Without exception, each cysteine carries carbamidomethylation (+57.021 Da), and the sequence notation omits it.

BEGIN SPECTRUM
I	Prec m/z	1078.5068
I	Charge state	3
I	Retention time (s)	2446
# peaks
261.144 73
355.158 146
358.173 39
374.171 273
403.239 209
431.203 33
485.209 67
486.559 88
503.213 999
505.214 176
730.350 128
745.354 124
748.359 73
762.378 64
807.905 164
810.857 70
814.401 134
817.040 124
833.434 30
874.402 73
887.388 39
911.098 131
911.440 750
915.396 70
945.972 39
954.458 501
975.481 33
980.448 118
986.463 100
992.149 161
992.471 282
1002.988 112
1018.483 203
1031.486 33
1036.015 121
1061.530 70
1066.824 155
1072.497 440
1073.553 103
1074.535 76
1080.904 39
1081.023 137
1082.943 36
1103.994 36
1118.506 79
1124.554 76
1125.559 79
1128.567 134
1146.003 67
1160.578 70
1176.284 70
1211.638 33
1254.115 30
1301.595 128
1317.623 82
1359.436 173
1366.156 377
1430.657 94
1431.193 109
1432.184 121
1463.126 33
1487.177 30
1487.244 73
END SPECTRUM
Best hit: EMIEPEWANVQYEKPDFQAISYYSAPK
Confidence: probable
Chemical formula: C149H213N33O46S | Mass error: -2.4 ppm | Intensity explained: 42% | Bonds covered: 9 of 26 | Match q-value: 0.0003 | Neutral mass: 3232.499 Da
Assignments: 503.213: b4; 911.440: y8-NH3; 1072.497: parent-H2O+++; 1366.156: y23++; 374.171: b3; 807.905: y14++; 980.448: b16++; 1430.657: y24++; 1317.623: y22++; 1124.554: y19++; 874.402: b14++; 1487.244: y25++; 915.396: b7; 485.209: b4-H2O; 1487.177: b25-NH3++

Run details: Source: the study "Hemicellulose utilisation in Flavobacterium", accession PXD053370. Biological source: Flavobacterium sp. F52. Experimental condition: strain: DSM2064 (UW101); material: whole cells; medium: minimal A medium with xyloglucan. Enzyme: trypsin. Instrument of acquisition: Orbitrap Fusion.